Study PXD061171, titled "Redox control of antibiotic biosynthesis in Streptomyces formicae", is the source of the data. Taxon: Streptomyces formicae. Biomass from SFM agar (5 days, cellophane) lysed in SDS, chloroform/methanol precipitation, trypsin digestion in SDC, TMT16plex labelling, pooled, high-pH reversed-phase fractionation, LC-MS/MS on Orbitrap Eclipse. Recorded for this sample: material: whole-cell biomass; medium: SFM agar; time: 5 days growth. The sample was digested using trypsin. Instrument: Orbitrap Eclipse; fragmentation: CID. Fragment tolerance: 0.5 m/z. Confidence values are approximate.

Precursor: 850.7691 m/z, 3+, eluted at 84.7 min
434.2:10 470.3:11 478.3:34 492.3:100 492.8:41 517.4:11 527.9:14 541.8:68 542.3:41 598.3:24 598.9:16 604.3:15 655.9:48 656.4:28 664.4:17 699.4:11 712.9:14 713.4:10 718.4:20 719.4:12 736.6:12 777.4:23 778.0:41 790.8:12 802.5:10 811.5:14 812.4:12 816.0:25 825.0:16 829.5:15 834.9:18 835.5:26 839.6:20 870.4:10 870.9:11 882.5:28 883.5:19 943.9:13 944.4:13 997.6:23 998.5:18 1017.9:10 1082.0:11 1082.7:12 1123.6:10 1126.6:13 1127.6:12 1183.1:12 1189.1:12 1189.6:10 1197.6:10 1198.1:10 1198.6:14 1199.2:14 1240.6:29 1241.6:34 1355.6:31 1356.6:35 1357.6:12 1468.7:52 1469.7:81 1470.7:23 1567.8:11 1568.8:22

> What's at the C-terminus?
R, that is, arginine.

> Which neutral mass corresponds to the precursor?
Multiplying (m/z − 1.00728) by 3 gives a neutral mass of 2549.285 Da.

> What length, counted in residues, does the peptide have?
Residues: 19.

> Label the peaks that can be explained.
434.2 is b1, 492.3 is b6^2, 517.4 is y4, 541.8 is b7^2, 598.3 is b8^2, 604.3 is b3, 655.9 is b9^2, 664.4 is y5, 712.9 is b10^2, 718.4 is b4, 719.4 is b4 M+1, 777.4 is b11^2, 811.5 is y6, 829.5 is b5-17, 834.9 is b12^2, 870.9 is b13^2, 882.5 is y7, 883.5 is y7 M+1, 943.9 is b14^2, 997.6 is y8, 998.5 is y8 M+1, 1082.7 is b7, 1126.6 is y9, 1189.1 is b18^2, 1240.6 is y10, 1355.6 is y11, 1468.7 is y12, 1567.8 is y13

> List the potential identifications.
[+304.2071]-EGLNQHVLDNEDAFFQTLR
P(correct): 0.99

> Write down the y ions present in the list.
y4, y5, y6, y7, y8, y9, y10, y11, y12 and y13.